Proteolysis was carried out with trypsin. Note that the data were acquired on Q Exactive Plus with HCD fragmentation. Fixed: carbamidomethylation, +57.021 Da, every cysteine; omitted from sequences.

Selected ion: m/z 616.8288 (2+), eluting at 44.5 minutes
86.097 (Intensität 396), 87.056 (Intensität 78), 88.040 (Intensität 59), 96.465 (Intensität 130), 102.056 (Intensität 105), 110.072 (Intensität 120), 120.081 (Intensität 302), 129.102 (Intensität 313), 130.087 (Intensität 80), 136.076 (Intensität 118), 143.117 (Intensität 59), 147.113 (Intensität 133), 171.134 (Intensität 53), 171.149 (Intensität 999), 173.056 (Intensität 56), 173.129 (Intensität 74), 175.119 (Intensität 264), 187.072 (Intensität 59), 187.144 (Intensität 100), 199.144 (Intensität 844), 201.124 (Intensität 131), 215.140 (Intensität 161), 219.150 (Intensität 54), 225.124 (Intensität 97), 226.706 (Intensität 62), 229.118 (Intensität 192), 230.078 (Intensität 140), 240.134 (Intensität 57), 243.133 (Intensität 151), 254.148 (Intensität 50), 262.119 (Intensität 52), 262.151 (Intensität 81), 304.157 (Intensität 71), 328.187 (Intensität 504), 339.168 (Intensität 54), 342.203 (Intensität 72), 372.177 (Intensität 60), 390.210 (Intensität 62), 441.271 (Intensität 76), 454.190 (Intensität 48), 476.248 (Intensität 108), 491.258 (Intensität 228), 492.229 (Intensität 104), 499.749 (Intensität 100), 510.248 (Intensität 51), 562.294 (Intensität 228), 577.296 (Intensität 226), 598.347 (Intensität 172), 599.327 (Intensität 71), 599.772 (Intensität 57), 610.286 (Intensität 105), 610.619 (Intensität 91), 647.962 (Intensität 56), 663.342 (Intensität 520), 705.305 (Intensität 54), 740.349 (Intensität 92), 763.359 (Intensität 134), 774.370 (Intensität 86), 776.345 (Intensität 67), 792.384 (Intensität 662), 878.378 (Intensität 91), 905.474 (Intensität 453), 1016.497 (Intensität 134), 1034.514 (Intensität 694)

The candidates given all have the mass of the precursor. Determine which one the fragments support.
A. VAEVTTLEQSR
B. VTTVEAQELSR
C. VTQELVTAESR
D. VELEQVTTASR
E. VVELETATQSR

Candidate E. How many b and y ions match? 3 for A, 3 for B, 3 for C, 4 for D and 12 for E.

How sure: 99%
Peak identities: 86.097 -> imm L/I, 102.056 -> imm E, 171.149 -> a(2), 175.119 -> y(1), 199.144 -> b(2), 201.124 -> int. VE-CO, 215.140 -> int. EL-CO, 225.124 -> int. EL-H2O, 229.118 -> int. VE, 243.133 -> int. EL, 262.151 -> y(2), 328.187 -> b(3), 342.203 -> int. VEL, 372.177 -> int. ELE, 390.210 -> y(3), 441.271 -> b(4), 491.258 -> y(4), 562.294 -> y(5), 663.342 -> y(6), 774.370 -> y(7)-H2O, 792.384 -> y(7), 905.474 -> y(8), 1016.497 -> y(9)-H2O, 1034.514 -> y(9)